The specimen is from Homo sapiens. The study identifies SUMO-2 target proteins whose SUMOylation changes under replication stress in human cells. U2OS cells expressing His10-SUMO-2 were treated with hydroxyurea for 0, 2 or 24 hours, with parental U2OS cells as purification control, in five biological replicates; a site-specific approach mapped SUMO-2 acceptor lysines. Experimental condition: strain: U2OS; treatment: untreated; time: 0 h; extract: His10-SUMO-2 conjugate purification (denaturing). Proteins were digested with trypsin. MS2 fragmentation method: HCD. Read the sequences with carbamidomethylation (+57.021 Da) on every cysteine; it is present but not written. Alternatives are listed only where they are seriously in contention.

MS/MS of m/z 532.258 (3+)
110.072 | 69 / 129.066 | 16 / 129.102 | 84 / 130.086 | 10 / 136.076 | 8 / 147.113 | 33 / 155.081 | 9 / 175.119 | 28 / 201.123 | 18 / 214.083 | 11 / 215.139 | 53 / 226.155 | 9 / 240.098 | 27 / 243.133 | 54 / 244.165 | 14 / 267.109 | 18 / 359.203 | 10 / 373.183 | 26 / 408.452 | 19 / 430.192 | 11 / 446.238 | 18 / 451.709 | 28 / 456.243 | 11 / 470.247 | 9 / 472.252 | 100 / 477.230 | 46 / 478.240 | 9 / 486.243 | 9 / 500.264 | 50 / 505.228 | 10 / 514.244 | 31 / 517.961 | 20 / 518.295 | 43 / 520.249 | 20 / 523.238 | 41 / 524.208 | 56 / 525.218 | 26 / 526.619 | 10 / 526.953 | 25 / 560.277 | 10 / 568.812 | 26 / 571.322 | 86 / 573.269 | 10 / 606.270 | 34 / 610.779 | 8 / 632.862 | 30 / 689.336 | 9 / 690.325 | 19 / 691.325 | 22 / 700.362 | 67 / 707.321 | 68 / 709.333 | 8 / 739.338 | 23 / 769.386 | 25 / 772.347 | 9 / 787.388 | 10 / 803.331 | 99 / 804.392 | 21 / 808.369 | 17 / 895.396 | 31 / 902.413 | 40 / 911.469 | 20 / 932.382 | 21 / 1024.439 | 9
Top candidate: RSEVVESTTESQDK
ID confidence: near certain
Runners-up: n/a
Formula: C63H107N19O29
Monoisotopic mass: 1593.7482 Da
Intensity explained: 36%
Observed mass: 1593.752 Da
Residues the ladder does not order: R1-E3, S11-D13
Fragment assignments: 147.113 y1 | 477.230 y4 | 606.270 y5 | 707.321 y6 | 808.369 y7 | 895.396 y8 | 1024.439 y9 | 373.183 b3 | 472.252 b4 | 571.322 b5 | 700.362 b6 | 787.388 b7 | 129.102 y1-18 | 130.086 y1-17 | 769.386 b7-18 | 486.243 b9-18^2+